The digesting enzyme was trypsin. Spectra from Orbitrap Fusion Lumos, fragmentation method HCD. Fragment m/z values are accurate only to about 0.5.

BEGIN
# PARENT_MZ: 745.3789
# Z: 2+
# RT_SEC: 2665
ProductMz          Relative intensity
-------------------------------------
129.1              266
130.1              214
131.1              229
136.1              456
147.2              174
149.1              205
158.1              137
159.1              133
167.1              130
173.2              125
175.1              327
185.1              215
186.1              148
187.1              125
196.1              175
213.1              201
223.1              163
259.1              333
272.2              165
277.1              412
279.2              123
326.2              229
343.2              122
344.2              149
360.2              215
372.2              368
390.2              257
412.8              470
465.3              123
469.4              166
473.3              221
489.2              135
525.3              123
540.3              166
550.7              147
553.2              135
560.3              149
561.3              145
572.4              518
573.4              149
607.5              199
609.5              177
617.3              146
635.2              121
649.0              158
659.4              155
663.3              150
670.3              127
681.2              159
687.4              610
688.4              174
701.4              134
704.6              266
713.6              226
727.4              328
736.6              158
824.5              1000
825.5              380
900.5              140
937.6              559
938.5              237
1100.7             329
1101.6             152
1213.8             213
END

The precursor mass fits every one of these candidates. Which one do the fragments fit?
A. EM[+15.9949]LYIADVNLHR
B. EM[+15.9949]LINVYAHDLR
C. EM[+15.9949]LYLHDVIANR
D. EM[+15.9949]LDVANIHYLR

C.

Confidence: 99%
Peaks accounted for: 136.1 (imm Y), 175.1 (y1), 259.1 (b2-H2O), 272.2 (y2-NH3), 277.1 (b2), 343.2 (y3-NH3), 344.2 (y6^2+), 360.2 (y3), 372.2 (b3-H2O), 390.2 (b3), 412.8 (y7^2+), 469.4 (y8^2+), 473.3 (y4), 525.3 (a4), 553.2 (b4), 572.4 (y5), 573.4 (y5 13C), 607.5 (y10^2+), 670.3 (y6-NH3), 681.2 (y11^2+), 687.4 (y6), 688.4 (y6 13C), 736.6 (prec-H2O^2+), 824.5 (y7), 825.5 (y7 13C), 900.5 (b7-H2O), 937.6 (y8), 938.5 (y8 13C), 1100.7 (y9), 1101.6 (y9 13C), 1213.8 (y10)